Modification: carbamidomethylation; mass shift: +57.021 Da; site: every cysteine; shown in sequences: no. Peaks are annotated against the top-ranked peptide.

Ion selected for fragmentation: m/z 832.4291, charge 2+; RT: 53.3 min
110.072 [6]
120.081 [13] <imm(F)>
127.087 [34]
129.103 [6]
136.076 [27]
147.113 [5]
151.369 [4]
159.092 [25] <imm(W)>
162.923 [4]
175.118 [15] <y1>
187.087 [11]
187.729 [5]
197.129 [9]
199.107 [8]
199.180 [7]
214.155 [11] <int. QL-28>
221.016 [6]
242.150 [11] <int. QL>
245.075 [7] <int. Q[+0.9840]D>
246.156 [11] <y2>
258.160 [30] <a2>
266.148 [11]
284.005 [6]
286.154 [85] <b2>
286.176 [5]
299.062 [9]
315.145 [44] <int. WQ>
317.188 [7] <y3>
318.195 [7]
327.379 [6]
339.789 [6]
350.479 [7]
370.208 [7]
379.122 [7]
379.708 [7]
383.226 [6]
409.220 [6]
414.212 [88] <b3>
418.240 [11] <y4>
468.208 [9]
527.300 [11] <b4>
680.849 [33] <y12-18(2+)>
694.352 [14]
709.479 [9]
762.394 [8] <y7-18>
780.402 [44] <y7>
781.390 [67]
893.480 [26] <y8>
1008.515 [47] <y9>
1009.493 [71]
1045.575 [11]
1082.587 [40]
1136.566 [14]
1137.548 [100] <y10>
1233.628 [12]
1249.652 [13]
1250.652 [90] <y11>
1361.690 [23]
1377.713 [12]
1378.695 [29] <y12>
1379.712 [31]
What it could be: {"VWQLQ[+0.9840]DLSFQTAAR": "more likely than not", "VWQLQDLSFQ[+0.9840]TAAR": "less likely", "VWQLQDLSFQTAAR isolated at M+1": "less likely"}
Source protein: UDP-glucose:glycoprotein glucosyltransferase 1 (UGGT1, Q9NYU2)
Location: 320-333
Measured neutral mass: 1662.844 Da

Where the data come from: The analysed material came from Homo sapiens. The sample was digested using trypsin. Peptide fragmentation: HCD.